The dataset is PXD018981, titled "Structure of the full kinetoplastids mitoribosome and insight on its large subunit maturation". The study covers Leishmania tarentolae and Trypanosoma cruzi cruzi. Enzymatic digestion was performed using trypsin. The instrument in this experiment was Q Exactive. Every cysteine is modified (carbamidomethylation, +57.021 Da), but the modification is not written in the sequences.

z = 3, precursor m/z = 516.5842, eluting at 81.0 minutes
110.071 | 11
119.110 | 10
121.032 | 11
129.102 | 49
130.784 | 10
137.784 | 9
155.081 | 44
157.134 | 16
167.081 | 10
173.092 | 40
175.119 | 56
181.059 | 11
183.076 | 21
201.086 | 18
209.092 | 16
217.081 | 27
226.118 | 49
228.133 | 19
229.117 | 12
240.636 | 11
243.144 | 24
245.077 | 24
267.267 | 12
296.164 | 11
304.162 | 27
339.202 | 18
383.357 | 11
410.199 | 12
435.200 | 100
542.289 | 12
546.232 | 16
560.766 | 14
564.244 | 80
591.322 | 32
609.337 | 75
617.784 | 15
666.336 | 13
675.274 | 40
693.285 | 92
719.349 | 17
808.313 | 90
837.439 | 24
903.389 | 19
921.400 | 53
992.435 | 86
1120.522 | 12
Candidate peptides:
- EALNKALDEEMER (99%)
Modified residues: none | Mass error: +0.7 ppm | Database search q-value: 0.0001 | Residues whose order the peaks leave open: E1-A2
Identified fragments: a2 at 173.092, y1 at 175.119, b2-H2O at 183.076, b2 at 201.086, internal-DE-CO at 217.081, internal-LN at 228.133, internal-LD at 229.117, internal-NK at 243.144, internal-DE at 245.077, b3-H2O at 296.164, y2 at 304.162, b4-H2O at 410.199, y3 at 435.200, y4-H2O at 546.232, y9^2 at 560.766, y4 at 564.244, b6-H2O at 609.337, y10^2 at 617.784, y5-H2O at 675.274, y5 at 693.285, y6 at 808.313, b8-H2O at 837.439, y7-H2O at 903.389, y7 at 921.400, y8 at 992.435, y9 at 1120.522